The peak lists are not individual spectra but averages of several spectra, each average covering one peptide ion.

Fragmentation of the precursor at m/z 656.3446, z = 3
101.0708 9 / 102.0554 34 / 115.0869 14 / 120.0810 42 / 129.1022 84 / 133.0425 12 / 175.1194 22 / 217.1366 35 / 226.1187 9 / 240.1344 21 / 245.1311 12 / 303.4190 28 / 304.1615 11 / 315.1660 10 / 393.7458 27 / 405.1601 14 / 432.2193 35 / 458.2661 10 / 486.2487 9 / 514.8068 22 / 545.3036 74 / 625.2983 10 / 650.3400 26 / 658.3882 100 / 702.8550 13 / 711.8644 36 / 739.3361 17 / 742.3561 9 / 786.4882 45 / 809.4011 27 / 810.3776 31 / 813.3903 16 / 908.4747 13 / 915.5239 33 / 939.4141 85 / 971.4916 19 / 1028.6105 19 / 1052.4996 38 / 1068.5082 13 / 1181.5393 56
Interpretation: Q[Gln->pyro-Glu]LERDNAELEKLIQER
Certainty: 0.99
Modifications: cyclisation to pyroglutamate on Q1
Molecular formula: C83H139N25O30
Calculated monoisotopic mass: 1966.0120 Da
Order not shown by the fragments: Q1-D5
Ion assignments:
imm Q: 101.07
imm E: 102.06
y1: 175.12
y2: 304.16
y6(2+): 393.75
y3: 432.22
y7(2+): 458.27
y8(2+): 514.81
y4: 545.30
b5: 625.30
parent-H2O(3+): 650.34
y5: 658.39
b12-H2O(2+): 702.86
b12(2+): 711.86
b6: 739.34
y6: 786.49
b7: 810.38
y7: 915.52
b8: 939.41
y8: 1028.61
b9: 1052.50
b10: 1181.54

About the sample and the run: Organism: Escherichia coli. Fragmented using HCD.